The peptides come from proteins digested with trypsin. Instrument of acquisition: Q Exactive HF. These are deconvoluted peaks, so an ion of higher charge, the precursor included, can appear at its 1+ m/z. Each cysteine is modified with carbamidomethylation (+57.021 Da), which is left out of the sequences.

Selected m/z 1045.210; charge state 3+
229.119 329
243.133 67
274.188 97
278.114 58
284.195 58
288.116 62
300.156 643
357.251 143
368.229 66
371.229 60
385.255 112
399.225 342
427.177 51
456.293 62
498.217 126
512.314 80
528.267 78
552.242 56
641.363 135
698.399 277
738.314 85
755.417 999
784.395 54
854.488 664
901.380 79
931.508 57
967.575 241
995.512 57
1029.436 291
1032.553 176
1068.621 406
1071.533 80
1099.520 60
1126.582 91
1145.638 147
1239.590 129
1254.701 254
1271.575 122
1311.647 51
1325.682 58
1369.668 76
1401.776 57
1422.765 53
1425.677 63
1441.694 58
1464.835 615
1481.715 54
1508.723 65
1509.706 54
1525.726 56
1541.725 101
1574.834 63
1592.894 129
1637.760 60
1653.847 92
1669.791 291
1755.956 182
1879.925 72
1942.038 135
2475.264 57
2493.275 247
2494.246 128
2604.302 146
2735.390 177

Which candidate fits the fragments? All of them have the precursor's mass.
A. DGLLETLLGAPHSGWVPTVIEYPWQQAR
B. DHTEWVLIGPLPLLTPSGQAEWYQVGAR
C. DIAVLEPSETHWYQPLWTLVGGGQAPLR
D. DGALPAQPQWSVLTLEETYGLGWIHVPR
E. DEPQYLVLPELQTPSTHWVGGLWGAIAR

C, namely DIAVLEPSETHWYQPLWTLVGGGQAPLR. Looking at matched b and y ions, we get 3 for A, 1 for B, 22 for C, 0 for D and 0 for E.

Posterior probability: 99%
What each peak is: b2 (229.119) | int LE (243.133) | int IAV (284.195) | b3 (300.156) | y3-NH3 (368.229) | a4 (371.229) | y3 (385.255) | b4 (399.225) | y4 (456.293) | b5 (512.314) | int PSETH (552.242) | y7 (698.399) | y8 (755.417) | y9 (854.488) | y10 (967.575) | y11 (1068.621) | y12 (1254.701) | y23 2+ (1311.647) | y14 (1464.835) | b13 (1541.725) | y15 (1592.894) | b14 (1669.791) | y16 (1755.956) | b16 (1879.925) | y17 (1942.038) | b22-H2O (2475.264) | b22 (2493.275) | y23-H2O (2604.302) | y24 (2735.390)